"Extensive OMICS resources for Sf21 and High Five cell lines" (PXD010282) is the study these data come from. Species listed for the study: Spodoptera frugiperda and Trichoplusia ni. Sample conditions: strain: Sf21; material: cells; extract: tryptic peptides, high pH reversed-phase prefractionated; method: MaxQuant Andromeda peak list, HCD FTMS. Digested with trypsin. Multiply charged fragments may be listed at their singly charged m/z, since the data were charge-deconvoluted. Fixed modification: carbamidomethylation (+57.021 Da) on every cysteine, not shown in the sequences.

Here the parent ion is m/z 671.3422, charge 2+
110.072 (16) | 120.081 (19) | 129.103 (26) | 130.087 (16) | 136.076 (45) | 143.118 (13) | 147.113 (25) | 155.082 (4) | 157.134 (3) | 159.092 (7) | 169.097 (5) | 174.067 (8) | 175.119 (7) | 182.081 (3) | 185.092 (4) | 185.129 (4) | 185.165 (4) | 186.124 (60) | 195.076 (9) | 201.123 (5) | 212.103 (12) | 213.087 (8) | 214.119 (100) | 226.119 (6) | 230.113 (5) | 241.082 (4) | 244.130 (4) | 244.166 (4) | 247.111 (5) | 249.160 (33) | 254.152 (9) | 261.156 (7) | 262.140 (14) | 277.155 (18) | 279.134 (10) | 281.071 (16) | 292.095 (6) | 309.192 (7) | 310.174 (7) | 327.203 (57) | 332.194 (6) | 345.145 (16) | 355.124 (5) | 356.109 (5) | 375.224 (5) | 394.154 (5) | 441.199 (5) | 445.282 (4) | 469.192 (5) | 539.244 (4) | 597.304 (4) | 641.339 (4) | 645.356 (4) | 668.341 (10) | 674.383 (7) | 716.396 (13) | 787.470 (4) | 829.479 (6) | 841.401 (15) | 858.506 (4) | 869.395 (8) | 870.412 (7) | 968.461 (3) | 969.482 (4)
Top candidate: NPDWIAAEQAVK - fairly confident
Elemental formula: C60H92N16O19
Calculated monoisotopic mass: 1340.6725 Da
Mass error: -1.9 ppm
Intensity explained: 16%
Backbone bonds with an ion: 6 of 11
Neutral mass: 1340.670 Da
Labelled peaks:
ion	m/z
y1-H2O	129.103
y1-NH3	130.087
y1	147.113
Imm-W	159.092
b2-NH3	195.076
b2	212.103
y4	445.282
y6	645.356
y7	716.396
y8	829.479